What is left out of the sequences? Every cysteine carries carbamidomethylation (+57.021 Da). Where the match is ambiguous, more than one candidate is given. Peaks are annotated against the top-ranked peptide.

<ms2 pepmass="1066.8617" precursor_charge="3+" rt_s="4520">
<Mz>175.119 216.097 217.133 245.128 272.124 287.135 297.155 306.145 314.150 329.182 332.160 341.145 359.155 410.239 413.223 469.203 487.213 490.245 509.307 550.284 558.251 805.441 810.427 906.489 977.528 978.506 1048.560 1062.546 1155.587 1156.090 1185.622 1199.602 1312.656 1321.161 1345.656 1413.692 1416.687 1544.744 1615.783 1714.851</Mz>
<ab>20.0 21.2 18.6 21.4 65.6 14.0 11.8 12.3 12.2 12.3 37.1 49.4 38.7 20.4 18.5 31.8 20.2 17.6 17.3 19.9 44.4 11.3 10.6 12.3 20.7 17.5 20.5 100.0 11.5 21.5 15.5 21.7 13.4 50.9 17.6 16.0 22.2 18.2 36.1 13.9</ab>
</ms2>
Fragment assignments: 175.12: y1 | 216.10: int SQ | 217.13: int PF-CO | 245.13: int PF | 272.12: b2 | 287.14: int SQA | 297.16: int QAP | 314.15: int PFS-H2O | 329.18: int LSQ | 332.16: int PFS | 341.15: b3-H2O | 359.16: b3 | 410.24: int PAGAL | 413.22: y3 | 469.20: b4-H2O | 487.21: b4 | 509.31: int PAGALV | 550.28: y4 | 558.25: b5 | 805.44: y7 | 906.49: y8 | 977.53: y9 | 978.51: y19 2+ | 1048.56: y10 | 1062.55: y21 2+ | 1155.59: y22 2+ | 1156.09: y22 2+ isotope | 1185.62: y11 | 1312.66: y25-NH3 2+ | 1321.16: y25 2+ | 1345.66: y12 | 1416.69: y13 | 1544.74: y14 | 1615.78: y15 | 1714.85: y16
Suggested sequence: (carb)-DLSQAPFSWPAGALVAQACHAATAALHTHR - 0.99
Modifications: carbamylation on the N-terminus
Formula: C140H212N44O41S
Explained intensity: 92%
Protein's organism: Homo sapiens
Observed mass: 3197.563 Da

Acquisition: Sample source (organism): Homo sapiens. Sample conditions: clinical group: histologically normal; time: adult; material: monocytes; extract: basic reversed-phase peptide fractionation; method: basic reversed-phase fractionation, LTQ Orbitrap Elite; fraction: 06. The digest was prepared with trypsin. How were the ions fragmented? By HCD.